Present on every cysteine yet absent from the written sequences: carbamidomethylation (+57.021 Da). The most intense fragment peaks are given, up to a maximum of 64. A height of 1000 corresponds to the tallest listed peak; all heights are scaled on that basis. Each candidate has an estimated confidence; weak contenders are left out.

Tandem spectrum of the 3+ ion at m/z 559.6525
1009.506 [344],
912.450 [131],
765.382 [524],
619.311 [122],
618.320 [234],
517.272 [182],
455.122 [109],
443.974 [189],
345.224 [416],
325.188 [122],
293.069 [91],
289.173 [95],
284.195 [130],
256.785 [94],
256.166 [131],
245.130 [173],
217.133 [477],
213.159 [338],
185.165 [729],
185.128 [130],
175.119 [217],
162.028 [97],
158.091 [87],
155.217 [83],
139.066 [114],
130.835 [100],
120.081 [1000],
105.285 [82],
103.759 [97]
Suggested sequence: VIAAISLPFFTGDAVR, 0.99
Mods: none
Explained intensity: 79%
Bonds covered: 9 of 15
Source protein: ribose-phosphate diphosphokinase (prs, A0A0B7GTB7)
Position in protein: 327-342
Precursor neutral mass: 1675.936 Da
Order not shown by the fragments: V1-I2, A4-L7, G12-D13, A14-V15
Fragment ions: 120.081 = imm. F; 158.091 = y_1-NH3; 175.119 = y_1; 185.128 = internal IA; 185.165 = a_2; 213.159 = b_2; 217.133 = internal PF-CO; 245.130 = internal PF; 256.166 = internal IAA; 284.195 = b_3; 345.224 = y_3; 517.272 = y_5; 618.320 = y_6; 765.382 = y_7; 912.450 = y_8; 1009.506 = y_9

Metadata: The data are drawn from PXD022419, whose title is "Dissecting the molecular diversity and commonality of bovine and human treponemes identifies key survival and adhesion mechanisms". Experimental condition: material: cell pellet. Peptides were produced with trypsin as the protease. Analysis was carried out on Q Exactive.